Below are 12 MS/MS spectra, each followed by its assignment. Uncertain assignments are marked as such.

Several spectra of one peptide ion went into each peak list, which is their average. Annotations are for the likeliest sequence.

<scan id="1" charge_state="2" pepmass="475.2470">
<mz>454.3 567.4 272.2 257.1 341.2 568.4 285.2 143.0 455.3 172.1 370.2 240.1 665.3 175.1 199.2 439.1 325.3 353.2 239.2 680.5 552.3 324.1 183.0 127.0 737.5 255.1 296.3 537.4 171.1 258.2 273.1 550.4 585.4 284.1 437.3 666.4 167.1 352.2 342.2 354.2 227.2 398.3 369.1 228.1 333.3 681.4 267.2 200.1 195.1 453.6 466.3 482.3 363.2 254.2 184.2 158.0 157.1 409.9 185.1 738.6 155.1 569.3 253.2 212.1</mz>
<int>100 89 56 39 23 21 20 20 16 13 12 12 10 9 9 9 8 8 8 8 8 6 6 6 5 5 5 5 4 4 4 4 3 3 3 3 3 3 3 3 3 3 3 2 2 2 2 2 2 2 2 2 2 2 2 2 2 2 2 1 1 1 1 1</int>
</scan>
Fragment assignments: 172.1 [b3]; 175.1 [y1]; 255.1 [y2-NH3]; 257.1 [a4]; 267.2 [b4-H2O]; 272.2 [y2]; 284.1 [y5-H3PO4^2]; 285.2 [b4]; 341.2 [y3-H3PO4]; 370.2 [a5]; 398.3 [b5]; 439.1 [y3]; 454.3 [y4-H3PO4]; 455.3 [y4-H3PO4 isotope]; 552.3 [y4]; 567.4 [y5-H3PO4]; 568.4 [y5-H3PO4 isotope]; 665.3 [y5]; 666.4 [y5 isotope]; 680.5 [y6-H3PO4]; 681.4 [y6-H3PO4 isotope]; 737.5 [y7-H3PO4]; 738.6 [y7-H3PO4 isotope]
Candidate: GGGLLLS(ph)PR
Probability: 99%
Stretches of unproven order: none

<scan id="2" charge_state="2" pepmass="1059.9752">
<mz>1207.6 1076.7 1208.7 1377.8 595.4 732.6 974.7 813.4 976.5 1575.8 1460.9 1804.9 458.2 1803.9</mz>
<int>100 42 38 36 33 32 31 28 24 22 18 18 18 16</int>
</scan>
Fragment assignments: 595.4 [b5]; 732.6 [y6]; 813.4 [b7]; 1076.7 [y10]; 1207.6 [y11]; 1208.7 [y11 isotope]; 1377.8 [y13]
Candidate: HNLDDM(ox)AVMTGGEVISEER
Probability: 90%
Stretches of unproven order: H1-D5, T10-E13, V14-R19

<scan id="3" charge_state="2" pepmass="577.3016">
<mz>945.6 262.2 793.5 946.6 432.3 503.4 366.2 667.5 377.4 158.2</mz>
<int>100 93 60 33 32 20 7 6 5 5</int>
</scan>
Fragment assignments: 262.2 [y2]; 366.2 [a4]; 377.4 [b4-NH3]; 432.3 [y4]; 503.4 [y5]; 793.5 [b9]; 945.6 [y10]; 946.6 [y10 isotope]
Candidate: HANAVSAAAVDK
Probability: 90%
Stretches of unproven order: H1-A2, N3-A7, D11-K12

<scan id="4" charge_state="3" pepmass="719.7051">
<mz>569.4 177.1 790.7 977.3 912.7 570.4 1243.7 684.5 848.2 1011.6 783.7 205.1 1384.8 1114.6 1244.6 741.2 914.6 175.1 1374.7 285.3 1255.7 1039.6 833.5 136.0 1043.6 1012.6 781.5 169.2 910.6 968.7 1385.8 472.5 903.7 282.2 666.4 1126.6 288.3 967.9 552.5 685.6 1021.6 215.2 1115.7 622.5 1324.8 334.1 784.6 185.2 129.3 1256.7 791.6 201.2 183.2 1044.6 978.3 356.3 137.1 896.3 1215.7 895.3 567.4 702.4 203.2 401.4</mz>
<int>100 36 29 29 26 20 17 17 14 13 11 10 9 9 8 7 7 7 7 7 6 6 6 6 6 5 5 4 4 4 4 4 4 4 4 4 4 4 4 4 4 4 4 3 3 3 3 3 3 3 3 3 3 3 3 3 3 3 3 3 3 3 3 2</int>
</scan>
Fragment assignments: 175.1 [y1]; 177.1 [a2]; 205.1 [b2]; 285.3 [y5^2]; 288.3 [y2]; 334.1 [b3]; 401.4 [y3]; 472.5 [y4]; 552.5 [y5-NH3]; 569.4 [y5]; 570.4 [y5 isotope]; 622.5 [b11^2]; 666.4 [y6-H2O]; 684.5 [y6]; 685.6 [y6 isotope]; 741.2 [y13^2]; 783.7 [y7]; 784.6 [y7 isotope]; 790.7 [y14^2]; 833.5 [b7]; 848.2 [y15^2]; 912.7 [y16^2]; 914.6 [y8]; 977.3 [y17^2]; 1114.6 [y10 or b10]; 1243.7 [b11]; 1244.6 [b11 isotope]; 1324.8 [y12]; 1374.7 [b12]
Candidate: GFEEDVRPLAEMVDPALLR
Probability: 99%
Stretches of unproven order: G1-F2, P8-E11

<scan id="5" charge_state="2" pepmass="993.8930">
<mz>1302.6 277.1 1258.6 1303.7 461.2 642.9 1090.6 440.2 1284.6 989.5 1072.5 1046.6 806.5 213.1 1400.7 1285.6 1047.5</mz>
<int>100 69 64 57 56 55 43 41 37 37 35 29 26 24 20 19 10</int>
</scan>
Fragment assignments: 440.2 [b3-H2O]; 461.2 [y5]; 989.5 [y11-H3PO4]; 1090.6 [y12-H3PO4]; 1302.6 [y14-H3PO4]; 1400.7 [y14]
Candidate: FYM(ox)EPDTSDS(ph)GSLASGAR
Probability: 45%
Next best: FYM(ox)EPDTSDSGS(ph)LASGAR (25%); FYM(ox)EPDTS(ph)DSGSLASGAR (10%); FYM(ox)EPDTSDSGSLAS(ph)GAR (5%)
The fragments leave the site open.

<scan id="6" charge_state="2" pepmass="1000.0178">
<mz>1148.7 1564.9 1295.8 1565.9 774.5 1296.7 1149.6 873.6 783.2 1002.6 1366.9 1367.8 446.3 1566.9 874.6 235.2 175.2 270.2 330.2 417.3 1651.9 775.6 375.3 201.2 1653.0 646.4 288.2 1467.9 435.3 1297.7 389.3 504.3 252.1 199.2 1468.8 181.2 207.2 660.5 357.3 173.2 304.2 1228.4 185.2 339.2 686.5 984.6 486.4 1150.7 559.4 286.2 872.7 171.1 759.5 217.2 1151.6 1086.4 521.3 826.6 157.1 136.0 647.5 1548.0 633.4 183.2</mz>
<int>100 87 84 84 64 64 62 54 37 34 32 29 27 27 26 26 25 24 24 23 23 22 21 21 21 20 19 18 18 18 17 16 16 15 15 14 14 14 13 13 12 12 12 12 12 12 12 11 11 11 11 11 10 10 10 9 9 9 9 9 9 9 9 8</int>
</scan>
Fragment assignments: 157.1 [y1-H2O]; 175.2 [y1]; 207.2 [a2]; 217.2 [b2-H2O]; 235.2 [b2]; 286.2 [y2-H2O]; 304.2 [y2]; 330.2 [b3-H2O]; 357.3 [y3-H2O]; 375.3 [y3]; 417.3 [b4-H2O]; 435.3 [b4]; 446.3 [y4]; 504.3 [a5]; 559.4 [y5]; 633.4 [b6]; 660.5 [y6]; 686.5 [b7-H2O]; 774.5 [y7]; 775.6 [y7 isotope]; 783.2 [y14^2]; 826.6 [y15^2]; 873.6 [y8]; 874.6 [y8 isotope]; 984.6 [y9-NH3]; 1148.7 [y10]; 1149.6 [y10 isotope]; 1295.8 [y11]; 1296.7 [y11 isotope]; 1366.9 [y12]; 1367.8 [y12 isotope]; 1467.9 [y13]; 1468.8 [y13 isotope]; 1564.9 [y14]; 1565.9 [y14 isotope]; 1651.9 [y15]; 1653.0 [y15 isotope]
Candidate: FSISPTAFFQVNTLAAER
Probability: 99%
Stretches of unproven order: F1-S2, F9-Q10

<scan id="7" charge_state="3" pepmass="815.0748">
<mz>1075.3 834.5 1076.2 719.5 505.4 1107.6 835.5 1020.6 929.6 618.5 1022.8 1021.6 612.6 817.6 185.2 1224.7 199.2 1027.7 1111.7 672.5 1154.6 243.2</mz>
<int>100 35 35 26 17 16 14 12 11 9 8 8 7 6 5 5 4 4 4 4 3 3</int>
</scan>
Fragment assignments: 505.4 [y4]; 612.6 [b10^2]; 618.5 [y5]; 719.5 [y6]; 817.6 [y14^2]; 834.5 [y7]; 835.5 [y7 isotope]; 929.6 [y16-H2O^2]; 1020.6 [y9]; 1021.6 [y9 isotope]; 1022.8 [y18-H2O^2]; 1075.3 [y19^2]; 1107.6 [y10]
Candidate: FFSGEELRQELSSVDTLTTQR
Probability: 90%
Stretches of unproven order: S3-L7, R8-E10, S13-V14, T18-R21

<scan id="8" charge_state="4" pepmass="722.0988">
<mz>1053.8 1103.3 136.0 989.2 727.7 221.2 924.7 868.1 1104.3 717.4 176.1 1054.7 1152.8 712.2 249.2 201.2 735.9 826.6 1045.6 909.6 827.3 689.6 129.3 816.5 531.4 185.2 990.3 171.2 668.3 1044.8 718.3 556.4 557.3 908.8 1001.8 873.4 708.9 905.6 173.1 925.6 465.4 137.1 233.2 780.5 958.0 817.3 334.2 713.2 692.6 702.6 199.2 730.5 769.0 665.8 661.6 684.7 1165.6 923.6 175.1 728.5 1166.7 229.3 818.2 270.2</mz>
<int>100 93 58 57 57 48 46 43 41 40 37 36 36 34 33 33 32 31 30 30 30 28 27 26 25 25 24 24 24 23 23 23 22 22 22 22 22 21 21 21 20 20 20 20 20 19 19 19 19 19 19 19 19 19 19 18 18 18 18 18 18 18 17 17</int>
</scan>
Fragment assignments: 136.0 [immonium Y]; 175.1 [y1]; 221.2 [a2]; 249.2 [b2]; 717.4 [y6]; 718.3 [y6 isotope]; 735.9 [y19^3]; 769.0 [y20^3]; 780.5 [b7]; 816.5 [y7]; 868.1 [y15^2]; 909.6 [b8]; 924.7 [y16^2]; 989.2 [y17^2]; 1053.8 [y18^2]; 1103.3 [y19^2]; 1152.8 [y20^2]
Candidate: FTYGLVVEEITTRDETNTVC(cam)THGSR
Probability: 99%
Stretches of unproven order: F1-T2, Y3-L5, T11-T18, C20-S24

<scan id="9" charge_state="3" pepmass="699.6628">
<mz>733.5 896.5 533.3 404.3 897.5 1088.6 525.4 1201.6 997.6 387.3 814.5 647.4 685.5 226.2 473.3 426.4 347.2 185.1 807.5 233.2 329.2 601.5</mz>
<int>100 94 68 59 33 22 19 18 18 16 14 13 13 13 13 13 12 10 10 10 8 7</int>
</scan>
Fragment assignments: 226.2 [b2]; 329.2 [y3-H2O]; 347.2 [y3]; 387.3 [y4-NH3]; 404.3 [y4]; 426.4 [b4]; 525.4 [b5]; 533.3 [y5]; 601.5 [b10^2]; 685.5 [b6]; 733.5 [y7]; 814.5 [b7]; 896.5 [y8]; 897.5 [y8 isotope]; 1088.6 [b9]; 1201.6 [b10]
Candidate: KPSIVC(cam)ENC(cam)LYSLEGN(deam)GR
Probability: 99%
Stretches of unproven order: K1-P2, S3-I4, N8-C9, S12-L13, N16-R18

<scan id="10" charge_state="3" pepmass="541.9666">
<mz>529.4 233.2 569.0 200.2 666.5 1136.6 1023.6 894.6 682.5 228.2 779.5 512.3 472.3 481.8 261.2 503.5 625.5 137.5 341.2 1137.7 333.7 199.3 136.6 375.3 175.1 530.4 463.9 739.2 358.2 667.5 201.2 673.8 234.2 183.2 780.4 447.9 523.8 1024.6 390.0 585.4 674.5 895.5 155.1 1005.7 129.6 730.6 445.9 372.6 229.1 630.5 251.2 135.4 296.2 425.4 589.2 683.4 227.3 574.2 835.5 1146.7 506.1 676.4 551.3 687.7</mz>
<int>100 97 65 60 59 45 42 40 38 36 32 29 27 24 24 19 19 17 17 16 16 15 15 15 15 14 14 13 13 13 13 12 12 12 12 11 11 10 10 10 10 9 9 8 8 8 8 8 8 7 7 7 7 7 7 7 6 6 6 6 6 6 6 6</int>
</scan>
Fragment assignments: 175.1 [y1]; 233.2 [a2]; 261.2 [b2]; 333.7 [y6^2]; 358.2 [b3-NH3 or y3-NH3]; 375.3 [y3 or b3]; 447.9 [y8^2]; 472.3 [y4]; 503.5 [y9-H2O^2]; 512.3 [y9^2 or y5-NH3]; 529.4 [y5]; 530.4 [y5 isotope]; 569.0 [y10^2]; 625.5 [y11^2 or b11^2]; 666.5 [y6]; 667.5 [y6 isotope]; 682.5 [y12^2]; 739.2 [y13^2]; 779.5 [y7]; 780.4 [y7 isotope]; 894.6 [y8]; 895.5 [y8 isotope]; 1023.6 [y9]; 1024.6 [y9 isotope]; 1136.6 [y10]; 1137.7 [y10 isotope]
Candidate: FLNILQ(deam)DLHGPSLR
Probability: 99%
Stretches of unproven order: N3-I4, P11-L13

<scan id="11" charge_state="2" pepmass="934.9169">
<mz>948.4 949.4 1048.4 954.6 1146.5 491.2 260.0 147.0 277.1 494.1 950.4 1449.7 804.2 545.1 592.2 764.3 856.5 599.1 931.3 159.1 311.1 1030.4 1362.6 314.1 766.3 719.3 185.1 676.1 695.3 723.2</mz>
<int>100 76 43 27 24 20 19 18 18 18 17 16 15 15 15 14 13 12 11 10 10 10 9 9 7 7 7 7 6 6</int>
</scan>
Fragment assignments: 147.0 [y1]; 159.1 [immonium W]; 260.0 [b3]; 491.2 [y4]; 592.2 [y5]; 695.3 [a7]; 723.2 [b7]; 804.2 [b8-H2O]; 931.3 [y9-NH3]; 948.4 [y9]; 949.4 [y9 isotope]; 1030.4 [y10-NH3]; 1146.5 [y11]; 1362.6 [y13]; 1449.7 [y14]
Candidate: GAMC(cam)SDTVVGQGNTSAWK
Probability: 90%
Stretches of unproven order: G1-M3, D6-T7, G10-N13, S15-W17

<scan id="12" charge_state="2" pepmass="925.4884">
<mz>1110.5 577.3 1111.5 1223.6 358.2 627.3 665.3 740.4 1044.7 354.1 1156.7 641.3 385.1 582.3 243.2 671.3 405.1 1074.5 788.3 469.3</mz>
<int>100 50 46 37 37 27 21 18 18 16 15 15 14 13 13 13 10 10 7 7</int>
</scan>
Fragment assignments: 385.1 [b4]; 577.3 [y6]; 627.3 [b6]; 740.4 [b7]; 1110.5 [y10]; 1111.5 [y10 isotope]; 1223.6 [y11]
Candidate: GVVEELLWFISGSTNAK
Probability: 90%
Stretches of unproven order: G1-E4, E5-L6, W8-S11, G12-K17

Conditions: Material from Zea mays was analysed. Note that fragmentation was by HCD. The fragment scans are low resolution (about ±0.5 m/z).